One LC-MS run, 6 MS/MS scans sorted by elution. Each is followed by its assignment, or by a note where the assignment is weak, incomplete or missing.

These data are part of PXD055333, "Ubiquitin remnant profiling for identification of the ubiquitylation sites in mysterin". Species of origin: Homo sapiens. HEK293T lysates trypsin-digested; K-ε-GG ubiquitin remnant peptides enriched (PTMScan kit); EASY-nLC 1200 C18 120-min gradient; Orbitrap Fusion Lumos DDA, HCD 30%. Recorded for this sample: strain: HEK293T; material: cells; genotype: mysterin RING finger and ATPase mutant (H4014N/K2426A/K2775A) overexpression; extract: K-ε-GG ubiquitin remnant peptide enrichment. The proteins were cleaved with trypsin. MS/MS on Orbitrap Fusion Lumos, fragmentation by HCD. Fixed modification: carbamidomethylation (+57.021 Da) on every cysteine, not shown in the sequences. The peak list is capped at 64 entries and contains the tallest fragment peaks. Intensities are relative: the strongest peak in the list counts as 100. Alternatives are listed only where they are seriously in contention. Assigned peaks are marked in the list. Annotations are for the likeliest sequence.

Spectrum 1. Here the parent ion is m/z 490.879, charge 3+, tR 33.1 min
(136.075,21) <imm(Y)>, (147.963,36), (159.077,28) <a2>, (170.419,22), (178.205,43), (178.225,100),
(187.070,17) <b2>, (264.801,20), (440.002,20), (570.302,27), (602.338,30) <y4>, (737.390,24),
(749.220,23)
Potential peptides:
* DAYCCAQQGK[GG]R, probability 60%

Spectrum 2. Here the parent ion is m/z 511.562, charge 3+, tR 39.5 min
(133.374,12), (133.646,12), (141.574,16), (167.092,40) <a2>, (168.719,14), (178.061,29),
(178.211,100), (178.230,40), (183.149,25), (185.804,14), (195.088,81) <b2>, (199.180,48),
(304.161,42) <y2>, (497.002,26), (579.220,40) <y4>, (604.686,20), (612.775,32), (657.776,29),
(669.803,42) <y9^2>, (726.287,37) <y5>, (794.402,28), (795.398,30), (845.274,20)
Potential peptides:
* GHPLCK[GG]FCDER, probability 90%
Share of listed intensity explained: 36%
Source protein: E3 ubiquitin-protein ligase ZNF598 (ZNF598, Q86UK7)
Residues the ladder does not order: G1-H2, P3-K6, C8-D9, E10-R11

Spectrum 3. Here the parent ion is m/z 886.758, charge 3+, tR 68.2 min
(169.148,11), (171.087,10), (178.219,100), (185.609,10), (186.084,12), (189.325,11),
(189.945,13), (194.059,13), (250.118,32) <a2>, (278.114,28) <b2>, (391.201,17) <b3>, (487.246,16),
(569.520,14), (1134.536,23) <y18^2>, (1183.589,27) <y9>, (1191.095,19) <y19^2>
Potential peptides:
* NYIYEDAYDKLSPENEPDLK[GG]K, probability 50%
* NYIYEDAYDKLSPENEPDLKK[GG], probability 5%
The fragments leave the site open.

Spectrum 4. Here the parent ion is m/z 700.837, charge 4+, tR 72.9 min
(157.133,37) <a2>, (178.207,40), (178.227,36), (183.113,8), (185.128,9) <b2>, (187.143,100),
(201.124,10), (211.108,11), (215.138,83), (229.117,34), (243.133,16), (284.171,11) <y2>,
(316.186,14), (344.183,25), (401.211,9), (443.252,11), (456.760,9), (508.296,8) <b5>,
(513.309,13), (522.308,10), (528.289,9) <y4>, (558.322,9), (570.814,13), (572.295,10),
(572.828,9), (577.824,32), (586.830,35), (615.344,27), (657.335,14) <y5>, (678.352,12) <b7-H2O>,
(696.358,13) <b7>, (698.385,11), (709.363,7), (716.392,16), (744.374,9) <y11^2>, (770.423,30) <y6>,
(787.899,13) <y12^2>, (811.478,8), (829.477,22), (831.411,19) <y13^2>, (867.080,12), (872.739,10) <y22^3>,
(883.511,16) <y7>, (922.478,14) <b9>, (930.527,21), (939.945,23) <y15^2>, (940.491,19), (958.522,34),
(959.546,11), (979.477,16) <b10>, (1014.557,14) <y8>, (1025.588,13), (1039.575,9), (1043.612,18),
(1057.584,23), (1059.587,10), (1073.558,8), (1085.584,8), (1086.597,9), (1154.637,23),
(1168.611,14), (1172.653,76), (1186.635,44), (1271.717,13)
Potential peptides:
* AISVHSTPEGCSSACK[GG]MILEIMHK, probability 99%
Share of listed intensity explained: 22%
Source protein: Insulin-like growth factor 2 mRNA-binding protein 1 (IGF2BP1, Q9NZI8)
Residues the ladder does not order: A1-I2, S3-H5, S6-T7, P8-E9, A14-K16, I21-M22, H23-K24

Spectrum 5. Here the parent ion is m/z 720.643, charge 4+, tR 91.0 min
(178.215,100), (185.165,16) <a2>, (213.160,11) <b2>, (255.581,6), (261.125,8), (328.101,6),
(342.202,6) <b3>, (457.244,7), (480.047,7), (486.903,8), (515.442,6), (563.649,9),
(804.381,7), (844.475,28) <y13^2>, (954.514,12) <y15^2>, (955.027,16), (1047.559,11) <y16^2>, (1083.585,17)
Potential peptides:
* IVEPYIAWGYPNLKSVNELIYK[GG]R, probability 30%
* IVEPYIAWGYPNLK[GG]SVNELIYKR, probability 30%
The fragments leave the site open.

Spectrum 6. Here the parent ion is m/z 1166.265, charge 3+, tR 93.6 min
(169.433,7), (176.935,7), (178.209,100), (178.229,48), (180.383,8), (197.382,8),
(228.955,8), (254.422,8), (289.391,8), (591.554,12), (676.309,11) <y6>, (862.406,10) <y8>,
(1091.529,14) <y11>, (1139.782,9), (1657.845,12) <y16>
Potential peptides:
* LIDIQEK[GG]IQALQTACPDLQLSAASVGNCPTK, probability 60%